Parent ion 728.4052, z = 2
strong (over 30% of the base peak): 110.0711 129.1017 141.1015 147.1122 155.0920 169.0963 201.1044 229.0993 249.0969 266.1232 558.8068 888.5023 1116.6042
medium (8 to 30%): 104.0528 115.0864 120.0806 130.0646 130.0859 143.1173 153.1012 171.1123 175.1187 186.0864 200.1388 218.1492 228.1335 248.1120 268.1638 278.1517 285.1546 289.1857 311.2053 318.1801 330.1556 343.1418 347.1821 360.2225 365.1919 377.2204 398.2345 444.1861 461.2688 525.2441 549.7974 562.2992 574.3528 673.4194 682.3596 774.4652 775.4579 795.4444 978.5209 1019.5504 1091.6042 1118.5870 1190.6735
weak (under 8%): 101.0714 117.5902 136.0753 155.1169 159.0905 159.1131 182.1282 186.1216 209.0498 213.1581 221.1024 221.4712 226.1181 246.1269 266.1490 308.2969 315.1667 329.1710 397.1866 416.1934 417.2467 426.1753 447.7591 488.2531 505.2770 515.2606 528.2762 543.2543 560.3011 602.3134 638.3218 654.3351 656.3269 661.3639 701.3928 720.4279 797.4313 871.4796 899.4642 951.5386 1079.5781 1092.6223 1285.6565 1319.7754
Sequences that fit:
1. HQVLGFLVGQVMK: 99%
Formula: C67H110N18O16S; Calculated mass: 1454.8068 Da; Neutral mass: 1454.796 Da; Order not shown by the fragments: H1-Q2
Peaks accounted for: 101.0714 Imm-Q; 104.0528 Imm-M; 110.0711 Imm-H; 120.0806 Imm-F; 129.1017 y1-18; 130.0859 y1-17; 147.1122 y1; 248.1120 b2-18; 249.0969 b2-17; 266.1232 b2; 278.1517 y2; 285.1546 VGQ internal; 318.1801 LGF internal; 347.1821 b3-18; 365.1919 b3; 377.2204 y3; 398.2345 b7(2+); 416.1934 GQVM internal; 417.2467 VLGF internal; 447.7591 b8(2+); 461.2688 y8(2+); 488.2531 y4-17; 505.2770 y4; 562.2992 y5; 661.3639 y6; 682.3596 b6; 774.4652 y7; 795.4444 b7; 951.5386 b9; 978.5209 y9; 1079.5781 b10; 1091.6042 y10; 1190.6735 y11
Probably mixed in: GLPAPMNTVLTAAAK (2+), giving 171.1123 b2; 218.1492 y2; 268.1638 b3; 289.1857 y3; 360.2225 y4; 574.3528 y6; 673.4194 y7; 1019.5504 y10; 1116.6042 y11

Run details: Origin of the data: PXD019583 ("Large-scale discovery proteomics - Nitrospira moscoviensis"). Material from Nitrospira moscoviensis was analysed. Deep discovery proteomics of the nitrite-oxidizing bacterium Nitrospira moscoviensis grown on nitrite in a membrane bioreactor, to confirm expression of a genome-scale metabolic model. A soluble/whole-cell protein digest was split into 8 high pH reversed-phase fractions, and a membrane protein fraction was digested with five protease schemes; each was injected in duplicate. Sample details: run type: fraction series; strain: M-1; genome: NZ_CP011801.1; material: cells; medium: NOB mineral salts medium with nitrite; setting: membrane bioreactor, steady state; extract: soluble protein fraction, high pH reversed-phase fractionated; fraction: high pH fraction 8. enzyme=trypsin. The experiment used Q Exactive as its mass spectrometer.